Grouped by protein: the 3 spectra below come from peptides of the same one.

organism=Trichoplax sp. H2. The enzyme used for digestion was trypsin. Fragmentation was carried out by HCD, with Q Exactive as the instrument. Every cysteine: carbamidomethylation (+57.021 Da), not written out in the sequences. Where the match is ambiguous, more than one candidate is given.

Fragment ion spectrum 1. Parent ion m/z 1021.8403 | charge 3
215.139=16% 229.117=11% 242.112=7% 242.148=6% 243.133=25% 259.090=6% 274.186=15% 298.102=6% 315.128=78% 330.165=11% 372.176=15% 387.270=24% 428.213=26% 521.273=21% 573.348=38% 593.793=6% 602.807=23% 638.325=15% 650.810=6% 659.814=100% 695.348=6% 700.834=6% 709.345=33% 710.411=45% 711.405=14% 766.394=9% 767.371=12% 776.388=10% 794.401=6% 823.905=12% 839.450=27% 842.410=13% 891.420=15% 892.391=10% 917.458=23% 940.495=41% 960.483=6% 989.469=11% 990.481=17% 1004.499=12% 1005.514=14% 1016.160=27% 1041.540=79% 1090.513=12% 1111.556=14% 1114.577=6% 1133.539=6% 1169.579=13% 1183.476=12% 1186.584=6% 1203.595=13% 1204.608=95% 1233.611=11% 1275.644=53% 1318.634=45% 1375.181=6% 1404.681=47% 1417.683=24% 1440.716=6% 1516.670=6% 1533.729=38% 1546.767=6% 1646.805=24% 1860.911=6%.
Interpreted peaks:
274.186	y2 +VR
387.270	y3 +L
573.348	y4 +W
710.411	y5 +H
839.450	y6 +E
940.495	y7 +T
1041.540	y8 +T
521.273	y8^2
1204.608	y9 +Y
602.807	y9^2
1275.644	y10 +A
638.325	y10^2
1404.681	y11 +E
1533.729	y12 +E
767.371	y12^2
1646.805	y13 +L
823.905	y13^2
1860.911	y15 +DV
1111.556	y18^2 +FTL
1375.181	y23^2
315.128	b3 +NAE
428.213	b4 +I
989.469	b9
1090.513	b10 +T
1203.595	b11 +L
1318.634	b12 +D
659.814	b12^2
1417.683	b13 +V
709.345	b13^2
298.102	b3-NH3
593.793	b11-NH3^2
650.810	b12-H2O^2
700.834	b13-NH3^2
1016.160	parent-NH3^3
215.139	internal TL
229.117	internal LD
243.133	internal EI
259.090	internal EE
330.165	internal TLD
372.176	internal LEE
Proposed sequence: NAEIGNKDFTLDVLEEAYTTEHWLVR (prob. 99%)

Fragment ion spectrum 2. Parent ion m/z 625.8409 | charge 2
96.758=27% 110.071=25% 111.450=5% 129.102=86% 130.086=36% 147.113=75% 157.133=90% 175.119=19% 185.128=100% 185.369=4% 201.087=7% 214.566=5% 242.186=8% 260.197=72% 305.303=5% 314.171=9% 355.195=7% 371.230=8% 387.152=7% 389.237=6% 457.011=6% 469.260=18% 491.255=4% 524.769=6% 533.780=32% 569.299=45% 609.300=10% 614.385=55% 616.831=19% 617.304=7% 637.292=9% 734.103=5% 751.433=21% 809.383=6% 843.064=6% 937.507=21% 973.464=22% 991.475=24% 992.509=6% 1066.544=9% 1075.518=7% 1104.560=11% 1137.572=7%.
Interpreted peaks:
147.113	y1 +K
260.197	y2 +I
389.237	y3 +E
614.385	y5 +PK
751.433	y6 +H
937.507	y8 +GE
469.260	y8^2
1066.544	y9 +E
533.780	y9^2
1137.572	y10 +A
569.299	y10^2
185.128	b2 +IA
314.171	b3 +E
637.292	b6 +GEH
991.475	b9 +PKE
1104.560	b10 +I
129.102	y1-H2O
130.086	y1-NH3
242.186	y2-H2O
371.230	y3-H2O
524.769	y9-H2O^2
973.464	b9-H2O
157.133	a2
609.300	a6
616.831	parent-H2O^2
201.087	internal AE
355.195	internal PKE
387.152	internal AEGE
110.071	imm H
Proposed sequence: IAEGEHPKEIK (prob. 99%)

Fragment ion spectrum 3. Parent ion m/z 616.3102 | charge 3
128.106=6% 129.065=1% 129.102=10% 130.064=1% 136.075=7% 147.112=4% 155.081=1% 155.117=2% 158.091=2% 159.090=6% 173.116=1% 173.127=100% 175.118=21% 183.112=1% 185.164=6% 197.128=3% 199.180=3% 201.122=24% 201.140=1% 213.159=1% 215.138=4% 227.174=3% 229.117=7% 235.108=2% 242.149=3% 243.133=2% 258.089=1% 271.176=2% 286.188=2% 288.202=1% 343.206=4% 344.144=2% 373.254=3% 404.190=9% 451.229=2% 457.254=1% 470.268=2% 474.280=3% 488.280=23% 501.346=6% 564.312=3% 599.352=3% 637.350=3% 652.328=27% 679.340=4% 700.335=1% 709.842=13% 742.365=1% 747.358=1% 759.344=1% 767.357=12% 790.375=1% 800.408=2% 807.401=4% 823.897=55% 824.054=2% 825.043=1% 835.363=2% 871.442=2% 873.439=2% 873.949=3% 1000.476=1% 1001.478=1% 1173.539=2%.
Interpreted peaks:
175.118	y1 +R
288.202	y2 +L
474.280	y3 +W
800.408	y5 +YY
871.442	y6 +A
1000.476	y7 +E
652.328	y9^2 +FR
709.842	y10^2 +D
767.357	y11^2 +D
823.897	y12^2 +L
873.439	y13^2 +V
201.122	b2 +TV
158.091	y1-NH3
271.176	y2-NH3
457.254	y3-NH3
183.112	b2-H2O
173.127	a2
185.164	internal VL-CO
213.159	internal VL
229.117	internal LD
235.108	internal AY
344.144	internal LDD
136.075	imm Y
159.090	imm W
1001.478	y7 isotope
Proposed sequence: TVLDDFREAYYWLR (prob. 99%)

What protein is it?
dolichyl-diphosphooligosaccharide--protein glycotransferase (TRIADDRAFT_31147, B3S8Q7, Trichoplax adhaerens).

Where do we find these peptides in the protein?
TVLDDFREAYYWLR (518-531), IAEGEHPKEIK (620-630), NAEIGNKDFTLDVLEEAYTTEHWLVR (682-707).

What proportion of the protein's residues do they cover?
51 of the 773 residues, or 7%.